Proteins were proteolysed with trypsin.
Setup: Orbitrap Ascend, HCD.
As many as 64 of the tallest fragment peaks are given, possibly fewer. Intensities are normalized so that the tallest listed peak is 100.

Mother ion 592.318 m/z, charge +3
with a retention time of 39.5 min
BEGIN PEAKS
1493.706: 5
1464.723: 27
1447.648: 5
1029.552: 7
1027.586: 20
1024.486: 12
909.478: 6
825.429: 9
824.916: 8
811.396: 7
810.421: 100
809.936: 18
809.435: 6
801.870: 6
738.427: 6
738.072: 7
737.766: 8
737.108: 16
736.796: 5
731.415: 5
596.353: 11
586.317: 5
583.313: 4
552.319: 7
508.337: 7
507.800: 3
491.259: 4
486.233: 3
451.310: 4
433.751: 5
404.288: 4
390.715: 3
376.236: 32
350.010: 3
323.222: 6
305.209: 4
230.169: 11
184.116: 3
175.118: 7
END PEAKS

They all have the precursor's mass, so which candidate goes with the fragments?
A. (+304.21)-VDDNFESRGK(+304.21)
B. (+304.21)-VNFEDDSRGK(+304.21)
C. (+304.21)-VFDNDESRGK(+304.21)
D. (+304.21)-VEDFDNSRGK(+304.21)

B. Ion types: b and y; matched: 5 for A, 7 for B, 4 for C and 4 for D.

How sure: high
Fragment matches: 305.209: cleaved tag; 376.236: y4²⁺; 404.288: b1; 433.751: y5²⁺; 451.310: y1; 491.259: y6²⁺; 508.337: y2; 586.317: parent-H2O³⁺; 909.478: b5; 1024.486: b6